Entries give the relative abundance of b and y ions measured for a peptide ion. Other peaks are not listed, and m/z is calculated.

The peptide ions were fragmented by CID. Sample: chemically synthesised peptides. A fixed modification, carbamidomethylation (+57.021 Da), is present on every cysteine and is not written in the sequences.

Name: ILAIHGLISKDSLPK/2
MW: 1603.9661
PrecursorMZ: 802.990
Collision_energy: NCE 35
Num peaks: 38
227.175 20 b2
244.166 170 y2
298.213 140 b3
357.250 40 y3
411.297 40 b4
416.276 30 b8^2
444.282 320 y4
459.792 30 b9^2
500.806 40 y9^2
523.840 20 b10^2
529.316 50 y10^2
548.355 280 b5
559.309 140 y5
581.353 60 b11^2
597.846 509 y11^2
605.377 220 b6
624.869 60 b12^2
654.388 310 y12^2
681.411 130 b13^2
687.404 150 y6
689.906 400 y13^2
718.461 310 b7
729.938 140 b14^2
746.448 240 y14^2
774.436 809 y7
831.545 300 b8
887.520 300 y8
918.577 110 b9
1000.604 230 y9
1046.672 170 b10
1057.625 999 y10
1161.699 440 b11
1194.684 609 y11
1248.731 110 b12
1307.768 40 y12
1361.815 859 b13
1378.805 80 y13
1458.868 50 b14

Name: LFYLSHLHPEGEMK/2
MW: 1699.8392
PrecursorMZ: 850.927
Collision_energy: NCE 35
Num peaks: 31
261.160 30 b2
278.153 50 y2
424.223 100 b3
464.217 120 y4
537.307 20 b4
539.261 40 y9^2
582.777 70 y10^2
593.260 50 y5
619.322 20 b10^2
624.339 20 b5
639.319 90 y11^2
647.833 20 b11^2
690.313 999 y6
712.354 280 b12^2
720.851 330 y12^2
761.398 180 b6
777.874 190 b13^2
794.385 80 y13^2
827.372 470 y7
874.482 440 b7
940.456 280 y8
1011.541 899 b8
1077.515 330 y9
1108.594 10 b9
1164.547 390 y10
1237.636 150 b10
1277.631 110 y11
1294.658 40 b11
1423.700 200 b12
1440.694 60 y12
1554.741 50 b13

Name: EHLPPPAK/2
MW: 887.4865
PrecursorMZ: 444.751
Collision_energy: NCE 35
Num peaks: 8
147.113 24 y1
267.109 195 b2
315.203 24 y3
380.193 463 b3
412.255 146 y4
509.308 999 y5
622.392 317 y6
742.388 49 b7

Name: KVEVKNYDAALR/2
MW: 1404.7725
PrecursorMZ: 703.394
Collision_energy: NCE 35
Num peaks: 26
228.171 40 b2
288.203 30 y2
357.213 90 b3
359.240 30 y3
411.709 30 y7^2
430.277 739 y4
431.245 100 b7^2
456.282 170 b4
475.756 110 y8^2
525.291 150 y9^2
545.304 140 y5
584.377 230 b5
589.812 190 y10^2
616.338 20 b11^2
639.346 749 y11^2
708.367 140 y6
822.410 999 y7
861.483 40 b7
950.505 719 y8
976.510 440 b8
1047.547 30 b9
1049.574 470 y9
1118.584 30 b10
1178.616 280 y10
1231.668 70 b11
1277.685 60 y11

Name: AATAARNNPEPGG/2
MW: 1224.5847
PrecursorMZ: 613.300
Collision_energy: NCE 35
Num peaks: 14
230.114 460 y3
456.209 120 y5
498.746 100 b10^2
542.305 80 b6
547.273 50 b11^2
570.252 20 y6
575.784 80 b12^2
656.347 20 b7
684.295 10 y7
770.390 190 b8
840.396 30 y8
867.443 10 b9
911.433 30 y9
996.486 999 b10

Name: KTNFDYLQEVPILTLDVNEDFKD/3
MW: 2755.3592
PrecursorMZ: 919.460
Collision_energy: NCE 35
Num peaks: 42
409.208 54 y3
524.235 54 y4
570.272 81 b9^2
598.278 27 y10^2
606.288 81 b5
619.806 243 b10^2
653.278 108 y5
668.333 81 b11^2
711.362 54 y12^2
724.875 54 b12^2
759.888 405 y13^2
767.321 216 y6
769.352 81 b6
781.417 189 b13^2
809.422 81 y14^2
831.940 189 b14^2
866.389 162 y7
873.943 54 y15^2
882.436 189 b7
888.483 351 b15^2
937.973 54 y16^2
945.996 81 b16^2
981.416 405 y8
994.515 27 y17^2
995.530 297 b17^2
1010.494 81 b8
1052.552 162 b18^2
1076.046 54 y18^2
1094.500 162 y9
1117.073 216 b19^2
1133.560 54 y19^2
1139.537 135 b9
1174.586 216 b20^2
1195.548 189 y10
1238.605 405 b10
1248.121 999 b21^2
1264.116 27 y21^2
1308.632 54 y11
1312.168 54 b22^2
1314.639 27 y22^2
1448.742 54 b12
1518.769 189 y13

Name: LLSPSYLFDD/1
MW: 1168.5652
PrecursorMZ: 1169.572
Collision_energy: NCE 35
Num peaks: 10
396.140 20 y3
661.356 210 b6
672.288 70 y5
759.320 30 y6
774.440 220 b7
856.372 999 y7
921.508 390 b8
943.404 719 y8
1036.535 500 b9
1056.488 10 y9

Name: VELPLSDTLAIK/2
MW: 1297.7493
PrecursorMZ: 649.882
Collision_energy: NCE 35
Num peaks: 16
229.118 270 b2
331.234 10 y3
342.202 220 b3
479.284 290 y9^2
535.826 669 y10^2
545.366 10 y5
552.339 30 b5
639.371 20 b6
660.393 30 y6
747.425 80 y7
860.509 40 y8
957.562 999 y9
968.530 10 b9
1039.567 20 b10
1070.646 180 y10
1152.651 50 b11

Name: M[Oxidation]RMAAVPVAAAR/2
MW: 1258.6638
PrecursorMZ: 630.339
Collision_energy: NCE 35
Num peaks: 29
246.156 25 y2
304.144 37 b2
317.193 12 y3
338.667 12 b6^2
342.214 12 y7^2
377.732 12 y8^2
387.193 37 b7^2
388.230 50 y4
413.251 25 y9^2
435.184 25 b3
436.728 37 b8^2
472.246 62 b9^2
478.771 25 y10^2
506.221 25 b4
507.765 50 b10^2
543.283 62 b11^2
556.821 100 y11^2
577.258 100 b5
584.352 999 y6
676.327 175 b6
683.420 75 y7
754.457 112 y8
825.494 162 y9
872.448 62 b8
943.485 50 b9
956.535 312 y10
1014.522 62 b10
1085.559 112 b11
1112.636 50 y11

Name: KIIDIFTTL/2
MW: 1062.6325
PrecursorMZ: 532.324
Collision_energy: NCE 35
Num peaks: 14
233.150 170 y2
242.186 10 b2
334.197 110 y3
355.270 120 b3
466.776 60 b8^2
470.297 60 b4
481.266 769 y4
583.381 999 b5
594.350 40 y5
709.377 110 y6
730.450 240 b6
822.461 30 y7
831.497 240 b7
932.545 210 b8

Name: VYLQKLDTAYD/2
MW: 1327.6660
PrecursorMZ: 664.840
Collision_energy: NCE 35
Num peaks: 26
263.139 160 b2
297.108 230 y2
368.145 40 y3
376.223 70 b3
413.203 30 y7^2
430.747 50 b7^2
469.193 100 y4
477.232 30 y8^2
481.271 30 b8^2
504.282 210 b4
516.790 90 b9^2
533.774 340 y9^2
584.220 200 y5
598.322 999 b10^2
615.306 120 y10^2
632.377 220 b5
697.304 80 y6
745.461 90 b6
825.399 120 y7
860.488 180 b7
953.457 190 y8
961.535 110 b8
1032.572 490 b9
1066.542 310 y9
1195.636 10 b10
1229.605 10 y10

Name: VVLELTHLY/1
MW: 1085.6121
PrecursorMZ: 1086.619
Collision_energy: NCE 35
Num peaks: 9
432.224 80 y3
533.272 60 y4
554.355 20 b5
646.356 50 y5
655.403 30 b6
775.398 40 y6
792.461 380 b7
888.483 50 y7
905.545 999 b8